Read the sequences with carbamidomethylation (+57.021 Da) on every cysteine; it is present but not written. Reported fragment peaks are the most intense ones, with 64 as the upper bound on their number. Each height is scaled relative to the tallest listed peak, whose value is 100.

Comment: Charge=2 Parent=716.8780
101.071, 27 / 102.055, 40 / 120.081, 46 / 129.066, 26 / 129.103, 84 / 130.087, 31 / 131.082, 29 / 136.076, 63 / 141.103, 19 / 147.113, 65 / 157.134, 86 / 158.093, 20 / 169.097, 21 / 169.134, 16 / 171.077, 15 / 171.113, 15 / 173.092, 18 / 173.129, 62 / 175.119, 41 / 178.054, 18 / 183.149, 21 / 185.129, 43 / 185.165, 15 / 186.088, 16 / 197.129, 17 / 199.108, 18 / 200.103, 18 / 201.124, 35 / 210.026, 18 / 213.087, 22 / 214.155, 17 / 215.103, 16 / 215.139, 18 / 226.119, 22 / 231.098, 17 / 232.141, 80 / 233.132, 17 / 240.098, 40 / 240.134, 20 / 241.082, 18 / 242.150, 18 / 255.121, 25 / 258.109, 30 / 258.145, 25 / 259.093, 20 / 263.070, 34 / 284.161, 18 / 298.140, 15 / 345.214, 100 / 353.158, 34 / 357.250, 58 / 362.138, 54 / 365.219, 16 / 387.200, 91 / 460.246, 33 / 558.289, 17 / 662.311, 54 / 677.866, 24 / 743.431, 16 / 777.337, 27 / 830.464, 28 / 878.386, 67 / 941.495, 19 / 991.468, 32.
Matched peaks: {"101.071": "immonium Q", "129.103": "y1-H2O", "130.087": "y1-NH3", "147.113": "y1", "215.103": "b2", "298.140": "b3-CH4SO", "345.214": "y3", "362.138": "b3", "460.246": "y4", "743.431": "y7", "830.464": "y8", "941.495": "y9-NH3"}
Proposed sequence: VDM[Oxidation]IQSGIIDPTK
Certainty: 0.90
Other contenders: none
Precursor mass error: +9.4 ppm; Share of listed intensity explained: 23%; Bond coverage: 7 of 12; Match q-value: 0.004; Measured neutral mass: 1431.741 Da; Termini: one end was not made by the enzyme; Order not fixed by the main ion series: V1-D2, I4-Q5, G7-I9, P11-T12

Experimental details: Conditions of this sample: organism: Montipora capitata; material: coral tissue and skeletal matrix. The digesting enzyme was trypsin. Fragmentation: HCD; instrument: Q Exactive.